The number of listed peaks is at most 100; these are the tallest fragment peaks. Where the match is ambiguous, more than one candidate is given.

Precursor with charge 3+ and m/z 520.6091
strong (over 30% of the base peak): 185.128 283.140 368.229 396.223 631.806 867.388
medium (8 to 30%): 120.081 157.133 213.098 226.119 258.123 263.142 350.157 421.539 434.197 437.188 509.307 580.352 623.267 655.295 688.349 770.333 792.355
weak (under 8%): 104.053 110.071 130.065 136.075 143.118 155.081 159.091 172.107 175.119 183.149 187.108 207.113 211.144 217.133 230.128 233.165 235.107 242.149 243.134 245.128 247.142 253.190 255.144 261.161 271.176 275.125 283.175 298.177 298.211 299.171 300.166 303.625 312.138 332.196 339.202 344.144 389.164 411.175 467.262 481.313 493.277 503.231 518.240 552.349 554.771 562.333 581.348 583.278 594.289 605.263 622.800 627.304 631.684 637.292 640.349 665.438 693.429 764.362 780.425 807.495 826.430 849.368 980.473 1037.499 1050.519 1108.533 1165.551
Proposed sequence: LALPGAGIPFWSHHG
Probability: 99%
Modified residues: none
Chemical formula: C75H106N20O17
Error: +0.6 ppm
Observed mass: 1558.805 Da
Peak annotations: imm H 110.071, imm F 120.081, internal PG 155.081, a2 157.133, imm W 159.091, internal LP-CO 183.149, b2 185.128, internal LP 211.144, y2 213.098, internal PF-CO 217.133, internal PGA 226.119, internal AGI 242.149, internal PF 245.128, internal HH 275.125, internal PGAG 283.140, b3 298.211, internal GAGI 299.171, y5++ 312.138, internal ALPG 339.202, y3 350.157, internal PGAGI 396.223, internal WSH 411.175, y12+++ 421.539, y7++ 434.197, y4 437.188, internal PGAGIP 493.277, internal PFWS 518.240, y10++ 554.771, b7-H2O 562.333, y11++ 583.278, y5-H2O 605.263, y12-H2O++ 622.800, y5 623.267, y12++ 631.806, internal PFWSH 655.295, a8 665.438, y13++ 688.349, b8 693.429, y6 770.333, internal PFWSHH 792.355, y7 867.388, y8 980.473, y9 1037.499, y10 1108.533, y11 1165.551

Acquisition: Conditions of this sample: run type: standard; material: synthetic tryptic peptide pool. MS2 spectra: HCD, acquired on Orbitrap Fusion ETD. The sample consists of synthetic peptides.